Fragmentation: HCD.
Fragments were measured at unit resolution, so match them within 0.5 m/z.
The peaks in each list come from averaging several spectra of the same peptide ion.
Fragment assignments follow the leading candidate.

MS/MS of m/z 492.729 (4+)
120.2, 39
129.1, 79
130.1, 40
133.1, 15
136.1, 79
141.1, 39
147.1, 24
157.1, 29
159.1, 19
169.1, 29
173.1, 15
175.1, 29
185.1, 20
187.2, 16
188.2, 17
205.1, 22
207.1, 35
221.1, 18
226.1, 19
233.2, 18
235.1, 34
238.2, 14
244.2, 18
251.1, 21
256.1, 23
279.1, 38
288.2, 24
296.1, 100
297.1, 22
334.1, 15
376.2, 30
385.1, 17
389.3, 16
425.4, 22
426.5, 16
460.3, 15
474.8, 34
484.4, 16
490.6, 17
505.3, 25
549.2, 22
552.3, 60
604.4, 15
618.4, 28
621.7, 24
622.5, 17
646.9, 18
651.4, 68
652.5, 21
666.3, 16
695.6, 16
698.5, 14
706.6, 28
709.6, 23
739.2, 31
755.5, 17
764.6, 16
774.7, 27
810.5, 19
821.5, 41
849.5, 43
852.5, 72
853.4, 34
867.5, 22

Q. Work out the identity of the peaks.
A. 147.1 is y1 +K, 376.2 is y4 +GGD, 505.3 is y5 +E, 618.4 is y6 +L, 755.5 is y7 +H, 852.5 is y8 +P, 621.7 is y11++ +FDK, 695.6 is y12++ +F, 739.2 is y13++ +S, 774.7 is y14++ +A, 129.1 is y1-H2O, 133.1 is a1, 296.1 is a2, 120.2 is imm(F), 136.1 is imm(Y), 853.4 is y8 13C

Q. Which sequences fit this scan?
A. C[+57.0215]YPASFFDKPHLEGGDK, very strong, 99%

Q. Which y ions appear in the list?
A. y1, y4, y5, y6, y7, y8, y11, y12, y13 and y14.